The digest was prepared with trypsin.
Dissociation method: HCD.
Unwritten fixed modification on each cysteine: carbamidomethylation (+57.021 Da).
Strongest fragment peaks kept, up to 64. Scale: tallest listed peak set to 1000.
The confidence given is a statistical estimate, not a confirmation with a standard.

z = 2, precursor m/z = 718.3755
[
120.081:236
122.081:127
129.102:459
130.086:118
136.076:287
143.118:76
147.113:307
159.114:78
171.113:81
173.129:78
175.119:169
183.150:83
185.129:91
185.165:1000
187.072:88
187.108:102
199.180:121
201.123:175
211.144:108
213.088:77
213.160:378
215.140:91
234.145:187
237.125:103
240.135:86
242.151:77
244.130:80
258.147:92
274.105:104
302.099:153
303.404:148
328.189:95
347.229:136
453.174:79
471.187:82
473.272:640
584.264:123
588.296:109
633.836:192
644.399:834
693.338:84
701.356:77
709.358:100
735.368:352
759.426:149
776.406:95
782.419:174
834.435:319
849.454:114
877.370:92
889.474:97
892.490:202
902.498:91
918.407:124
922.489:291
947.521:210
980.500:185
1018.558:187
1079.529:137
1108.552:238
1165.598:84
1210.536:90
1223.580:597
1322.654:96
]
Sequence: IVDGEYDPSLLSK [probable]
PTMs: none; Error: +8.5 ppm; Matched intensity: 49%; Backbone bonds with an ion: 9 of 12; Neutral mass: 1434.736 Da; Order not shown by the fragments: G4-E5, P8-L10
Peaks accounted for:
[
120.081:236 unassigned
122.081:127 unassigned
129.102:459 y1-H2O
130.086:118 y1-NH3
136.076:287 imm Y
143.118:76 unassigned
147.113:307 y1
159.114:78 unassigned
171.113:81 unassigned
173.129:78 internal SL-CO
175.119:169 unassigned
183.150:83 unassigned
185.129:91 unassigned
185.165:1000 a2
187.072:88 internal GE
187.108:102 unassigned
199.180:121 unassigned
201.123:175 internal SL
211.144:108 unassigned
213.088:77 internal DP
213.160:378 b2
215.140:91 unassigned
234.145:187 y2
237.125:103 unassigned
240.135:86 unassigned
242.151:77 unassigned
244.130:80 unassigned
258.147:92 unassigned
274.105:104 unassigned
302.099:153 internal DGE
303.404:148 unassigned
328.189:95 b3
347.229:136 y3
453.174:79 unassigned
471.187:82 unassigned
473.272:640 unassigned
584.264:123 unassigned
588.296:109 unassigned
633.836:192 unassigned
644.399:834 y6
693.338:84 unassigned
701.356:77 unassigned
709.358:100 unassigned
735.368:352 unassigned
759.426:149 y7
776.406:95 unassigned
782.419:174 unassigned
834.435:319 unassigned
849.454:114 unassigned
877.370:92 unassigned
889.474:97 unassigned
892.490:202 unassigned
902.498:91 unassigned
918.407:124 unassigned
922.489:291 y8
947.521:210 unassigned
980.500:185 unassigned
1018.558:187 unassigned
1079.529:137 unassigned
1108.552:238 y10
1165.598:84 unassigned
1210.536:90 unassigned
1223.580:597 y11
1322.654:96 y12
]